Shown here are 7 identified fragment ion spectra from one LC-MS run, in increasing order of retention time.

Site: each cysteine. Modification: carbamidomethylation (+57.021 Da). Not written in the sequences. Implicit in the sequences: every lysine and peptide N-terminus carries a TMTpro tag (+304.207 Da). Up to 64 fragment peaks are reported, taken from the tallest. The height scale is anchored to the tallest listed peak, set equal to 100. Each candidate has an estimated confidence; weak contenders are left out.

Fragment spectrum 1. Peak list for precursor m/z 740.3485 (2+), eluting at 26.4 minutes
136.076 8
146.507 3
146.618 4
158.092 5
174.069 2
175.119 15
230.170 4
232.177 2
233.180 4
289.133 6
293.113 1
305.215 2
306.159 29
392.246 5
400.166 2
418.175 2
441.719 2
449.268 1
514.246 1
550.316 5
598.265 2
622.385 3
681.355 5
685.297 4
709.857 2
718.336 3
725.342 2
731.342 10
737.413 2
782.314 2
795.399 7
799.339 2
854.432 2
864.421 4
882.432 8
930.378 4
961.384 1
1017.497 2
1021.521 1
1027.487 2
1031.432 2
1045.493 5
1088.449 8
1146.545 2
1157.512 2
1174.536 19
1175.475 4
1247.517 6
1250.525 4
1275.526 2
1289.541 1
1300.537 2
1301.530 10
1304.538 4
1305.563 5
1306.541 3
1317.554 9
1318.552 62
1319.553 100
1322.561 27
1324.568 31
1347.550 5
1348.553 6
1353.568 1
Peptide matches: {"SGTMNSYEMR": "secure"}
Marked peaks: immonium Y at 136.076, y1-17 at 158.092, y1 at 175.119, y2-17 at 289.133, cleaved tag at 305.215, y2 at 306.159, b1 at 392.246, y3-17 at 418.175, b2 at 449.268, b3 at 550.316, y4 at 598.265, b4 at 681.355, y5 at 685.297, p-18^2 at 731.342, y6-17 at 782.314, b5 at 795.399, y6 at 799.339, a6 at 854.432, b6-18 at 864.421, b6 at 882.432, y7 at 930.378, a7 at 1017.497, b7-18 at 1027.487, y8 at 1031.432, b7 at 1045.493, y9 at 1088.449, a8 at 1146.545, b8-17 at 1157.512, b8 at 1174.536

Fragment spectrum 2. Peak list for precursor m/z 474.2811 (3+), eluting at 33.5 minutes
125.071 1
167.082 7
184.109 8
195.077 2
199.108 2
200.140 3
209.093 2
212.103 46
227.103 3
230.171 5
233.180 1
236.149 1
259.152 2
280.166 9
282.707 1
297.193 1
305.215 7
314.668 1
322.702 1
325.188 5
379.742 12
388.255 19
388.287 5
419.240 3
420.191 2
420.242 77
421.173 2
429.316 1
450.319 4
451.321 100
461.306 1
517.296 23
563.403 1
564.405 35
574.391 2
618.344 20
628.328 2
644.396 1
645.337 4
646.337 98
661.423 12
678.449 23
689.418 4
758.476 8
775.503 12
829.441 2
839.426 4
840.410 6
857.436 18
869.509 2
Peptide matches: {"DPEPNIK": "secure"}
Marked peaks: internal-PN-28 at 184.109, internal-PE-28 at 199.108, internal-PE-18 at 209.093, internal-PN at 212.103, internal-PE at 227.103, y2^2 at 282.707, cleaved tag at 305.215, internal-PNI at 325.188, y4-17^2 at 379.742, y4^2 at 388.255, b1 at 420.242, y1 at 451.321, b2 at 517.296, y2 at 564.405, a3 at 618.344, b3-18 at 628.328, b3 at 646.337, y3-17 at 661.423, y3 at 678.449, y4-17 at 758.476, y4 at 775.503, a5 at 829.441, b5-18 at 839.426, b5-17 at 840.410, b5 at 857.436

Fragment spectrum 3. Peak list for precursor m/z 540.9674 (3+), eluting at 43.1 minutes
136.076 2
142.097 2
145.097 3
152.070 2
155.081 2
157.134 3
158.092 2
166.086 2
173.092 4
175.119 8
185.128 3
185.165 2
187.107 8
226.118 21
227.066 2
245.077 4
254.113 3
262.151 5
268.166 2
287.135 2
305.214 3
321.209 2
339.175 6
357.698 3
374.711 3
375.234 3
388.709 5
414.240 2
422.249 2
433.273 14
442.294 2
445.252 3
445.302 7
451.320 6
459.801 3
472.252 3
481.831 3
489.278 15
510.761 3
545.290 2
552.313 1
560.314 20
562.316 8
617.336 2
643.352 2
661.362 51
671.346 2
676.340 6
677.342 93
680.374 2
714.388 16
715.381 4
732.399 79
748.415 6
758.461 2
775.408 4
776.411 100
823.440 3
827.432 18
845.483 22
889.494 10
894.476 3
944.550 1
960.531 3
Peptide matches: {"QEDVIATANLSR": "secure"}
Marked peaks: internal-AT-28 at 145.097, internal-AT-18 at 155.081, internal-IA-28 at 157.134, y1-17 at 158.092, internal-AT at 173.092, y1 at 175.119, internal-IA at 185.128, internal-ED-18 at 227.066, internal-ED at 245.077, y2 at 262.151, internal-TAN at 287.135, cleaved tag at 305.214, y7-18^2 at 357.698, y3 at 375.234, y8-18^2 at 414.240, b1 at 433.273, y4-17 at 472.252, y4 at 489.278, b2-17 at 545.290, y5 at 560.314, b2 at 562.316, y6-18 at 643.352, y6 at 661.362, b3 at 677.342, y7-18 at 714.388, y7 at 732.399, a4 at 748.415, b4 at 776.411, y8 at 845.483, b5 at 889.494, y9 at 944.550, b6 at 960.531

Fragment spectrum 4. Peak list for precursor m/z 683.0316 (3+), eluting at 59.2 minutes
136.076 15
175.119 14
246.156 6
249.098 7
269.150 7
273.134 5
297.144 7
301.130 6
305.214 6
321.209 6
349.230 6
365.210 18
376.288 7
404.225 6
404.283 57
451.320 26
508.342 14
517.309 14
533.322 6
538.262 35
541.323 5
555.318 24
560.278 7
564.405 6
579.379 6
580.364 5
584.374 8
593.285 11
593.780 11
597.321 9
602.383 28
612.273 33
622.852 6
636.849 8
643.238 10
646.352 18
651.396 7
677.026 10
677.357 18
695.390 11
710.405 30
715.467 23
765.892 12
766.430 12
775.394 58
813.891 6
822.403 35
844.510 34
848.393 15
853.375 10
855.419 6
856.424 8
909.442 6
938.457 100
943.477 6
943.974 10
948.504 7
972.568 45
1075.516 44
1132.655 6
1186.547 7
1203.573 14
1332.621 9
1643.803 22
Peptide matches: {"VPTLEQHYEELQTR": "secure"}
Marked peaks: immonium Y at 136.076, y1 at 175.119, internal-HY-28 at 273.134, internal-HY at 301.130, cleaved tag at 305.214, a1 at 376.288, y3 at 404.225, b1 at 404.283, y4 at 517.309, y8^2 at 538.262, b7^2 at 555.318, b3-18 at 584.374, y9-18^2 at 593.285, y9-17^2 at 593.780, b3 at 602.383, b8^2 at 636.849, y5 at 646.352, p-18^3 at 677.026, p-17^3 at 677.357, b4 at 715.467, b10^2 at 765.892, y6 at 775.394, y13-17^2 at 813.891, y13^2 at 822.403, b5 at 844.510, y7 at 938.457, b6 at 972.568, y8 at 1075.516, y9-17 at 1186.547, y9 at 1203.573, y10 at 1332.621, y13 at 1643.803

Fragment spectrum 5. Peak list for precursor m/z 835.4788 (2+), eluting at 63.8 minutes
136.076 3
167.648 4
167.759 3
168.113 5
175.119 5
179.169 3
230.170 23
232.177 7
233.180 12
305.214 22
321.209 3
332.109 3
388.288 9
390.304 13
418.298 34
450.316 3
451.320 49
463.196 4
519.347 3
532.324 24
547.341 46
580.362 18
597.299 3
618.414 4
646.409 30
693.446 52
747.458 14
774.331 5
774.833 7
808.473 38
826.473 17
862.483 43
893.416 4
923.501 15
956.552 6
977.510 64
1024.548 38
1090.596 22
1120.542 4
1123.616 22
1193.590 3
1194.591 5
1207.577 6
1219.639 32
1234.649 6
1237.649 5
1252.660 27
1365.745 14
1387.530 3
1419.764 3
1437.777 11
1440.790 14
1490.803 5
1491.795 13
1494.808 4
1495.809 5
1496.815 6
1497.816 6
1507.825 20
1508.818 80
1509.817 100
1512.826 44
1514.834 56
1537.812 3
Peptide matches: {"LEVTDDLEK": "secure"}
Marked peaks: cleaved tag at 305.214, internal-TDD at 332.109, a1 at 390.304, b1 at 418.298, y1 at 451.320, a2 at 519.347, b2 at 547.341, y2 at 580.362, a3 at 618.414, b3 at 646.409, y3 at 693.446, b4 at 747.458, y4 at 808.473, p-18^2 at 826.473, b5 at 862.483, y5 at 923.501, b6 at 977.510, y6 at 1024.548, b7 at 1090.596, y7 at 1123.616, b8 at 1219.639, y8-18 at 1234.649, y8 at 1252.660

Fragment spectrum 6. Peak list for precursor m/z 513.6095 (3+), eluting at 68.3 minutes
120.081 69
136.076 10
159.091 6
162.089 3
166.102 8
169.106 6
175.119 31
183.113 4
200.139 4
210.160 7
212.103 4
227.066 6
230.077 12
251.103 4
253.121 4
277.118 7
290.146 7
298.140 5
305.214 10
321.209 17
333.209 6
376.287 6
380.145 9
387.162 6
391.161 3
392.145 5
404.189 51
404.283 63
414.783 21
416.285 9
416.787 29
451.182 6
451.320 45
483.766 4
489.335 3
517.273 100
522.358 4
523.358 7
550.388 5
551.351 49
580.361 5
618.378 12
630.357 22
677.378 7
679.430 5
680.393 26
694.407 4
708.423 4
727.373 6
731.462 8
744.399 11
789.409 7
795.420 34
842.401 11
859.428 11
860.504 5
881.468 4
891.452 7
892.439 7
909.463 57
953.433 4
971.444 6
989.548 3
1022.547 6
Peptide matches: {"VFEDNLLNDR": "secure"}
Marked peaks: immonium F at 120.081, y1 at 175.119, internal-DN at 230.077, internal-FE at 277.118, y2 at 290.146, cleaved tag at 305.214, a1 at 376.287, y3-17 at 387.162, internal-FED at 392.145, y3 at 404.189, b1 at 404.283, y4 at 517.273, a2 at 523.358, b2 at 551.351, y5 at 630.357, b3 at 680.393, y6-17 at 727.373, y6 at 744.399, b4 at 795.420, y7-17 at 842.401, y7 at 859.428, a5 at 881.468, b5-18 at 891.452, b5-17 at 892.439, b5 at 909.463, y8-17 at 971.444, b6 at 1022.547

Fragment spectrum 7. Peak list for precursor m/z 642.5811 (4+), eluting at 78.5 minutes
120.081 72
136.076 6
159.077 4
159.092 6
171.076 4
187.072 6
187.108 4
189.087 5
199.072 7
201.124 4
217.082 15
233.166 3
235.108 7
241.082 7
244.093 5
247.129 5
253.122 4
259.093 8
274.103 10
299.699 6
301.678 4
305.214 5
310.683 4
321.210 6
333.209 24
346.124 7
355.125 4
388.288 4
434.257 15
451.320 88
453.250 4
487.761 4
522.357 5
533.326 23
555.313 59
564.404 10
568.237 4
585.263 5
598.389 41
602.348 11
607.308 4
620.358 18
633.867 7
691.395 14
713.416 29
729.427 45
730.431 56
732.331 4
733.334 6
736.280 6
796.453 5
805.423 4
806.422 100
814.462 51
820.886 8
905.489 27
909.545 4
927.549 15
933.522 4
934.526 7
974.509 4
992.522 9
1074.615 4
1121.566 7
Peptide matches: {"EVSADVSEEENFLTDFK": "secure"}
Marked peaks: immonium F at 120.081, internal-SA at 159.077, internal-AD at 187.072, internal-VS at 187.108, internal-SE-28 at 189.087, internal-SE-18 at 199.072, internal-SE at 217.082, internal-EE-18 at 241.082, internal-EN at 244.093, internal-EE at 259.093, internal-SAD at 274.103, y2^2 at 299.699, cleaved tag at 305.214, internal-SEE at 346.124, b1 at 434.257, y1 at 451.320, b2 at 533.326, y2 at 598.389, b3-18 at 602.348, b3 at 620.358, b4 at 691.395, y3 at 713.416, y4-18 at 796.453, b5 at 806.422, y4 at 814.462, b6 at 905.489, y5-18 at 909.545, y5 at 927.549, b7-18 at 974.509, b7 at 992.522, y6 at 1074.615, b8 at 1121.566

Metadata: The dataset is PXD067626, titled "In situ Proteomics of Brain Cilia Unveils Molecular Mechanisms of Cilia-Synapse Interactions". The sample was taken from Mus musculus. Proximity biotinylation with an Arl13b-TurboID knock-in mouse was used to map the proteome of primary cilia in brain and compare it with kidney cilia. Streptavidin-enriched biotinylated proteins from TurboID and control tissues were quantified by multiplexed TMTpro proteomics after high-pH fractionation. Conditions of this sample: extract: streptavidin-enriched biotinylated proteins; fraction: fraction 3. The proteins were cleaved with trypsin. Fragmentation by HCD.